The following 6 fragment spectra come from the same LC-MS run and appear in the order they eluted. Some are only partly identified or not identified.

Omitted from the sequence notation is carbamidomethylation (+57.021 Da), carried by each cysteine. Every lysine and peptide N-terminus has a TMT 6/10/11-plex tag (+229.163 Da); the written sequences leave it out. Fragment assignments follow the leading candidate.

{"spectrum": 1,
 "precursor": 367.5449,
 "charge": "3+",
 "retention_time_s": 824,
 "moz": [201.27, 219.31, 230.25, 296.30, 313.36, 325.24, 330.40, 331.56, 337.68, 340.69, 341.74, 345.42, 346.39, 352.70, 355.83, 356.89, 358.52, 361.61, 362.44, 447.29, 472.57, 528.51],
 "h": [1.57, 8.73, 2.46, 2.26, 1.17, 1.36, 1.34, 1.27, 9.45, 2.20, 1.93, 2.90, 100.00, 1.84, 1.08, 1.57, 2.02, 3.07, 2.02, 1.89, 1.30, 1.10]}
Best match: not identified

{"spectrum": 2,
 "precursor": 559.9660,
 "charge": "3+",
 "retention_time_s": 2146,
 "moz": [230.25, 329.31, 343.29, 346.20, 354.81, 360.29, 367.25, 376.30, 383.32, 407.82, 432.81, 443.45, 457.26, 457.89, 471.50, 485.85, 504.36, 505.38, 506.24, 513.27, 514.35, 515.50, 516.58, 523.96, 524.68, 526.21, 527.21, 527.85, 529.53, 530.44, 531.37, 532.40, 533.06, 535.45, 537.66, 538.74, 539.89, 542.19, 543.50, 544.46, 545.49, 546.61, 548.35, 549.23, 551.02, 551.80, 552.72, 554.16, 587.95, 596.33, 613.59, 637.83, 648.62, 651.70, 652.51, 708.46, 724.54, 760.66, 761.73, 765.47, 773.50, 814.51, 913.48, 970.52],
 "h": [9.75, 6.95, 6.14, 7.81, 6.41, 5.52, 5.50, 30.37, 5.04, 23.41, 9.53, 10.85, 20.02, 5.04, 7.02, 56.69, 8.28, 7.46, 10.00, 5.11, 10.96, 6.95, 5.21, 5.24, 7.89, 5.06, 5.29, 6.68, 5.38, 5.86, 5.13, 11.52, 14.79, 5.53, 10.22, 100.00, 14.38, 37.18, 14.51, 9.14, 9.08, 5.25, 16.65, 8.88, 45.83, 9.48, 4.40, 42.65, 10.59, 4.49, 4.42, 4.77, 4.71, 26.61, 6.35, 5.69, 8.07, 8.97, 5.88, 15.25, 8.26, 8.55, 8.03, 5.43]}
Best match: unidentified

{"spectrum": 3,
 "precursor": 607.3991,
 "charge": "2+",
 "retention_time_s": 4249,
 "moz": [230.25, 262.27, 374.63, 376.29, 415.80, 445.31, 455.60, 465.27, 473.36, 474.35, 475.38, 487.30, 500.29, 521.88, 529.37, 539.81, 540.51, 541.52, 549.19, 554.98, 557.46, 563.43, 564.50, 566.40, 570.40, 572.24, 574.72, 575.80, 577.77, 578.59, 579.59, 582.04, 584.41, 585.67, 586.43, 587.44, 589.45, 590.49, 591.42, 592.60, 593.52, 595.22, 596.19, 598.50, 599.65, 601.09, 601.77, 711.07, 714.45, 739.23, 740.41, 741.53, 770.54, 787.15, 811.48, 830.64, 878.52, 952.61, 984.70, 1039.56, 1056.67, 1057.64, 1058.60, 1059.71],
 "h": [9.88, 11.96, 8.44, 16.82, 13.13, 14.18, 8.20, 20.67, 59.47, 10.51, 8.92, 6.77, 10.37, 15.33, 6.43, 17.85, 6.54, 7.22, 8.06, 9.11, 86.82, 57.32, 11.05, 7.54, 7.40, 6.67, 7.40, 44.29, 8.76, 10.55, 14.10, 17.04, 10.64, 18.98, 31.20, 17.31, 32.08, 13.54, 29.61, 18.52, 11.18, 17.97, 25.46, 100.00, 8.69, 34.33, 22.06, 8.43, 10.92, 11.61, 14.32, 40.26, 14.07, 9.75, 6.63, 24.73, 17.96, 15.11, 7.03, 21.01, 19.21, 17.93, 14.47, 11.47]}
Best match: unidentified

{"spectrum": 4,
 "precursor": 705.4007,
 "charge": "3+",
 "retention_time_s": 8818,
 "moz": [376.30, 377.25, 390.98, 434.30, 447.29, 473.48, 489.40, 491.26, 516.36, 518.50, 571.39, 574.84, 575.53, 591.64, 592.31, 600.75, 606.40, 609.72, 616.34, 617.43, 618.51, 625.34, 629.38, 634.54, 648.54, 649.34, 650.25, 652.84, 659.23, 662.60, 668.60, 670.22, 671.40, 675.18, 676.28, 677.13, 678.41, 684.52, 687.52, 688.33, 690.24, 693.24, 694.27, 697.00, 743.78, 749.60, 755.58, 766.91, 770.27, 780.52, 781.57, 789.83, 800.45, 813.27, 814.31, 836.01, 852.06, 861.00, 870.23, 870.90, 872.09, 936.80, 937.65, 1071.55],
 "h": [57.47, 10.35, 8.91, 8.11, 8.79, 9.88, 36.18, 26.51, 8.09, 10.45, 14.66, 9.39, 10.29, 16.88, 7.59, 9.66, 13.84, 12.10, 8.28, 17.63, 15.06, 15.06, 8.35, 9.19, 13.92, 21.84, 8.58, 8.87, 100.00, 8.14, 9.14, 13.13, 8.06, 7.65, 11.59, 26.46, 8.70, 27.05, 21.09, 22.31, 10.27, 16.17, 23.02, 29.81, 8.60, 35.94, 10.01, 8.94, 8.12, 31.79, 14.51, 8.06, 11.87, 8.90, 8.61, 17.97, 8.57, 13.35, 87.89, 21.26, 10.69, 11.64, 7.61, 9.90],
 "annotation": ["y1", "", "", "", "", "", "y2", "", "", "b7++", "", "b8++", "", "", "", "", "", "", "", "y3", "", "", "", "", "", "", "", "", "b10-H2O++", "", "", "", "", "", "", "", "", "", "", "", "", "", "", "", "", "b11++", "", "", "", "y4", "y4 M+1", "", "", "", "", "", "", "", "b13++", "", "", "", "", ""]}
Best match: FVAWMNGLSVYQIK
Reliability: 0.85
Could also be: n/a
Species: Homo sapiens | Order not fixed by the main ion series: F1-G7, S9-V10

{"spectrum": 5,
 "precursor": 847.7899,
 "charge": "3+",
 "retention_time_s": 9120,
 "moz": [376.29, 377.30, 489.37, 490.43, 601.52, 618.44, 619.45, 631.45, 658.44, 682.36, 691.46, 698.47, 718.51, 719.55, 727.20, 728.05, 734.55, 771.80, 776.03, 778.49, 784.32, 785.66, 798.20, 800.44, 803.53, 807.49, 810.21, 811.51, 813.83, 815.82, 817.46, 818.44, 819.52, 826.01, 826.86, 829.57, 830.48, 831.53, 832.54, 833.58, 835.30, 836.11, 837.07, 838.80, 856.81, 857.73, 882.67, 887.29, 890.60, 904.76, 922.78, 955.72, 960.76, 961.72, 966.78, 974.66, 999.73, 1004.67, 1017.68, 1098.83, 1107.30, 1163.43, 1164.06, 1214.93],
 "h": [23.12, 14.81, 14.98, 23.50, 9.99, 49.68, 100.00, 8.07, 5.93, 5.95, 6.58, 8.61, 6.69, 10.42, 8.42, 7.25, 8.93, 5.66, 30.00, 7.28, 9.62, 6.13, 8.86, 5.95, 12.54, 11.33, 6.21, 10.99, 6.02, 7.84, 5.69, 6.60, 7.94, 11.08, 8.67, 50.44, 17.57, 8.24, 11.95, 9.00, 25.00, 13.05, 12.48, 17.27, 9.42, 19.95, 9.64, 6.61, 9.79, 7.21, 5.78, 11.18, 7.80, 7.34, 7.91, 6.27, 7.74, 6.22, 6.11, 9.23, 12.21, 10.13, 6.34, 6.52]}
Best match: unknown

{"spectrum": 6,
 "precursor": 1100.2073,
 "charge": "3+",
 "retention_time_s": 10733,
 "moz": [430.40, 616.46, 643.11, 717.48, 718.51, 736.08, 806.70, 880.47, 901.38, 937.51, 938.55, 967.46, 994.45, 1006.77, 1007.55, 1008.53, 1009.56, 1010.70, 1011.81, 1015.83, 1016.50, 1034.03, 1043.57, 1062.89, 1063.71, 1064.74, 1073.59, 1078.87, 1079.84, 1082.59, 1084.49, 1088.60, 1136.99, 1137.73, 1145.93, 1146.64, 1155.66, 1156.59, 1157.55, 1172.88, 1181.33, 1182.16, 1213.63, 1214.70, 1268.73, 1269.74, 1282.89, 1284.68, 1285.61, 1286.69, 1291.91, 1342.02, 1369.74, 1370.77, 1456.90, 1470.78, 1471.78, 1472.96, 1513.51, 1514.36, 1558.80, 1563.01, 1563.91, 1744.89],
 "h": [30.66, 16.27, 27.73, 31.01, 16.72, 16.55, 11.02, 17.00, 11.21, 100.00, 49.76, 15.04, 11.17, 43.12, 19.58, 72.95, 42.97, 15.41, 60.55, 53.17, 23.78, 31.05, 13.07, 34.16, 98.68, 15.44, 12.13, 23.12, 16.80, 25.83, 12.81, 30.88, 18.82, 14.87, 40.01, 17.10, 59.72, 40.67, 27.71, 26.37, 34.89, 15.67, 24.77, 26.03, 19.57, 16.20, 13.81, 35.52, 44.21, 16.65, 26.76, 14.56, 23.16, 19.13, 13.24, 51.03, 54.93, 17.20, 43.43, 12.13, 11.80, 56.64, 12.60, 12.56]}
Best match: no confident match

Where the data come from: Source organism: Homo sapiens. The peptides result from digestion with trypsin. Instrument used: Orbitrap Fusion Lumos. Fragmentation used: CID. Expect fragment mass errors of up to 0.5 m/z.